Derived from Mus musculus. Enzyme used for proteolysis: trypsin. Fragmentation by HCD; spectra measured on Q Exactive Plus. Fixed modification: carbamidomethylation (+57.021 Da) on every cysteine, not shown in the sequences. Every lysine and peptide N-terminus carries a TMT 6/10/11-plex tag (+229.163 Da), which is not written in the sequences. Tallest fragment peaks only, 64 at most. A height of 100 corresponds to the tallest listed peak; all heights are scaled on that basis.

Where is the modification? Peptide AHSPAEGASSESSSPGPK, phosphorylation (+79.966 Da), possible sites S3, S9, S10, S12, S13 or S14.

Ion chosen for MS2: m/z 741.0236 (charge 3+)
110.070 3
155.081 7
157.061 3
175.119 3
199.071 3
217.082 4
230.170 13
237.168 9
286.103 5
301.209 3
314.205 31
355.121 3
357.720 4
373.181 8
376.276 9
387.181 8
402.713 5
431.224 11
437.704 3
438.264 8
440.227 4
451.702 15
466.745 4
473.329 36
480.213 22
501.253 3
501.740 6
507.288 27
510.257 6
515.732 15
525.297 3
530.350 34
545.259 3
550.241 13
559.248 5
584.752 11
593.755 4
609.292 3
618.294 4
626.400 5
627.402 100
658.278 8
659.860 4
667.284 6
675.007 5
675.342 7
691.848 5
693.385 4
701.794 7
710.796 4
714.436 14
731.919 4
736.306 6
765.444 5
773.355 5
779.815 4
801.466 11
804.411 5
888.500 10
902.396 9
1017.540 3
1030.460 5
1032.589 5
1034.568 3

The modified site is S3, giving AHS[+79.9663]PAEGASSESSSPGPK. Checked against b6++ at 451.702, b7++ at 480.213 and b8++ at 515.732: S3 fits, no fit for S9. Judged by b6++ at 451.702, b7++ at 480.213 and b8++ at 515.732, the fit is to S3 and not to S10. Agreement with b6++ at 451.702, b7++ at 480.213 and b8++ at 515.732 is found for S3 but not for S12.

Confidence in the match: 0.99
Annotation:
627.402  y4
473.329  y2
530.350  y3
314.205  y4++
507.288  b3-H3PO4
480.213  b7++
451.702  b6++
515.732  b8++
714.436  y5
230.170  cleaved tag
550.241  b9-H2O++
801.466  y6
431.224  b7-H3PO4++
888.500  y7
237.168  y2++
376.276  y1
902.396  b6
387.181  b5++
658.278  b11-H2O++
438.264  b2
701.794  b12-H2O++
155.081  internal PG
667.284  b11++
510.257  b9-H3PO4++
559.248  b9++
402.713  b6-H3PO4++
773.355  b5
1030.460  b8
618.294  b11-H3PO4++
710.796  b12++
593.755  b10-H2O++
466.745  b8-H3PO4++
357.720  y5++
217.082  internal SE
110.070  imm(H)
301.209  b1
1017.540  y8
199.071  internal SE-H2O